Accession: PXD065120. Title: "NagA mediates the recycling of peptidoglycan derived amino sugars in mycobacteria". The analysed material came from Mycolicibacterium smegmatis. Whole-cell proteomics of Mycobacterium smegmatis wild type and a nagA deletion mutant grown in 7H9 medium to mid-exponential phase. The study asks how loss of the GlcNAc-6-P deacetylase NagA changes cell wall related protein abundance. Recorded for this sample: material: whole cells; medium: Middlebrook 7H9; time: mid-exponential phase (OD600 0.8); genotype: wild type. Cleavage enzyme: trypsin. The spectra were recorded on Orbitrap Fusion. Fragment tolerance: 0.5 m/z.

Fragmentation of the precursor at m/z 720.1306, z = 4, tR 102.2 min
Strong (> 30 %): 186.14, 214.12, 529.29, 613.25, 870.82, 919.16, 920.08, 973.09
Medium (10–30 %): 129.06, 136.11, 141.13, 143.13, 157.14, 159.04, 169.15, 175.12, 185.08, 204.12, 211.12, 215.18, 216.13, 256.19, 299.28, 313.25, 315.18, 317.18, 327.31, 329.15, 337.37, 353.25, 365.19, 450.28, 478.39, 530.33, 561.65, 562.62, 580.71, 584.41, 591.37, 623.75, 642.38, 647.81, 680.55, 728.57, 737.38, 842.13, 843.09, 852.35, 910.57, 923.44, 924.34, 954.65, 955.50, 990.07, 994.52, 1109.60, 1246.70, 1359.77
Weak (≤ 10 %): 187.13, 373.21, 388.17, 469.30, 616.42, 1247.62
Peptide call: GDVDWAALAAAPGPLILHATASHLPDAAR - 0.99
Modifications: none
Elemental formula: C129H201N37O38
Precursor mass error: -0.0 ppm
Explained intensity: 43%
Precursor neutral mass: 2876.493 Da
Annotated peaks: 157.14 [y1-18]; 159.04 [imm(W)]; 175.12 [y1]; 299.28 [y3-18]; 317.18 [y3]; 469.30 [y9^2]; 529.29 [y5]; 530.33 [y5 M+1]; 613.25 [y18^3]; 642.38 [y6]; 680.55 [y13^2]; 737.38 [y14^2]; 842.13 [y16^2]; 870.82 [y17^2]; 919.16 [y18^2]; 954.65 [y19^2]; 990.07 [y20^2]; 1109.60 [y11]; 1246.70 [y12]; 1247.62 [y12 M+1]; 1359.77 [y13]